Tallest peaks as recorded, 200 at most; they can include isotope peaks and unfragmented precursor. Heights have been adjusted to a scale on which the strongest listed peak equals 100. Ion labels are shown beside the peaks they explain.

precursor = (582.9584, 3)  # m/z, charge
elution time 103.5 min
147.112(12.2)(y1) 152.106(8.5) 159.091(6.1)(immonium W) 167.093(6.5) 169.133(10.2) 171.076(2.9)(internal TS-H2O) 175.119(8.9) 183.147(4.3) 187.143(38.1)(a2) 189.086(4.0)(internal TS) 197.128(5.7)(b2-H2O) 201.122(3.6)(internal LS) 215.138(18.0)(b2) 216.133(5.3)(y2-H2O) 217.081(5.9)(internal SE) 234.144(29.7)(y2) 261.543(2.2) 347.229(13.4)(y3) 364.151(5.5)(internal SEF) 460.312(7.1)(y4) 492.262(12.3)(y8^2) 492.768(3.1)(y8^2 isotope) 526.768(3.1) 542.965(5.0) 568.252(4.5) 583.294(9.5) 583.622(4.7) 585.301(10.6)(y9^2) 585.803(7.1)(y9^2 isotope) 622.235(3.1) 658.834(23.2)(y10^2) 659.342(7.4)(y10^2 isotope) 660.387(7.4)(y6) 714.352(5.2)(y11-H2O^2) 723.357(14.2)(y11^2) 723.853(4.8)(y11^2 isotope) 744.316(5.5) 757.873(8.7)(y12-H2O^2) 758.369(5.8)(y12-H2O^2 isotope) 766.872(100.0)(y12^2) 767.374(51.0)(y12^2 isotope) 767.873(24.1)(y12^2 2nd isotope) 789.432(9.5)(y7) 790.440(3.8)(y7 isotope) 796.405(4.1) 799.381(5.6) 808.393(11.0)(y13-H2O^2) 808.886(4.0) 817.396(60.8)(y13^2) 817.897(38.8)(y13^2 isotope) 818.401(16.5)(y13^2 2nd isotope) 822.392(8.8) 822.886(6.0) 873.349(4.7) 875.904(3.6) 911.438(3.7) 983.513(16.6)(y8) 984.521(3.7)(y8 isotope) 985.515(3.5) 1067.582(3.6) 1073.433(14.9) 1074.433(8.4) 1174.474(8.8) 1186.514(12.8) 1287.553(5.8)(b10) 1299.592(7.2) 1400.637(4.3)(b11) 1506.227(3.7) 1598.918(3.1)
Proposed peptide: LTSEFWH(cam)EAEILSK
Est. probability: 0.90
Could also be: none
Modified residues: carbamidomethylation on H7 | Elemental formula: C80H119N19O25 | Monoisotopic mass: 1745.8625 Da | Error: -5.2 ppm | Intensity explained: 77% | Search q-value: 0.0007

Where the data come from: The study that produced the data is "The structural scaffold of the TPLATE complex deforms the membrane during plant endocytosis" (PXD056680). Biological source: Arabidopsis thaliana. Proteins were digested with trypsin.